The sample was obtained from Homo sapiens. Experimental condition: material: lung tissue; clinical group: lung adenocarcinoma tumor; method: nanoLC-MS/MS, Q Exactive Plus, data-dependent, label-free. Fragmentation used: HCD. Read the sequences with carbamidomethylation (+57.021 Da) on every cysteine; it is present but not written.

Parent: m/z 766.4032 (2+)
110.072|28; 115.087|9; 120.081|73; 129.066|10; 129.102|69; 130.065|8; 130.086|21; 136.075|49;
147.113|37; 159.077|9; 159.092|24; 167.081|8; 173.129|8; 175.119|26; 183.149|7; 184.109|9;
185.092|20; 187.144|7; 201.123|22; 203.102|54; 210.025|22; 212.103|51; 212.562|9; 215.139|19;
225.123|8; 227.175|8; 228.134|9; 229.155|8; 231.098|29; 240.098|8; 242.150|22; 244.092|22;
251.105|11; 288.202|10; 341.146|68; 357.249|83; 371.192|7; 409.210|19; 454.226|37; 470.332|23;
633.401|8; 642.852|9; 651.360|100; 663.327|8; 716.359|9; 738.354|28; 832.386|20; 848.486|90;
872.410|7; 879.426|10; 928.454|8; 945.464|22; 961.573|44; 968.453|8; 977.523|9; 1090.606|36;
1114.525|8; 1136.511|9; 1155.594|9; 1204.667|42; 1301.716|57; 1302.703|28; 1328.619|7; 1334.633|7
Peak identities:
* 147.11 = y1 +K
* 357.25 = y3 +PI
* 470.33 = y4 +L
* 633.40 = y5 +Y
* 848.49 = y7 +SQ
* 961.57 = y8 +I
* 1090.61 = y9 +E
* 1204.67 = y10 +N
* 1301.72 = y11 +P
* 651.36 = y11(2+)
* 231.10 = b2 +TE
* 129.10 = y1-H2O
* 130.09 = y1-NH3
* 642.85 = y11-NH3(2+)
* 203.10 = a2
* 173.13 = internal IS-CO
* 184.11 = internal PN-CO
* 201.12 = internal IS
* 212.10 = internal PN
* 244.09 = internal NE
* 341.15 = internal EPN
* 136.08 = Y immonium
Top hit: TEPNEISQYLPIK (secure)
Modifications: none | Monoisotopic mass: 1530.7930 Da | Backbone bonds with an ion: 9 of 12 | Taxon: Homo sapiens | Precursor neutral mass: 1530.792 Da | Residues whose order the peaks leave open: T1-E2, S7-Q8, P11-I12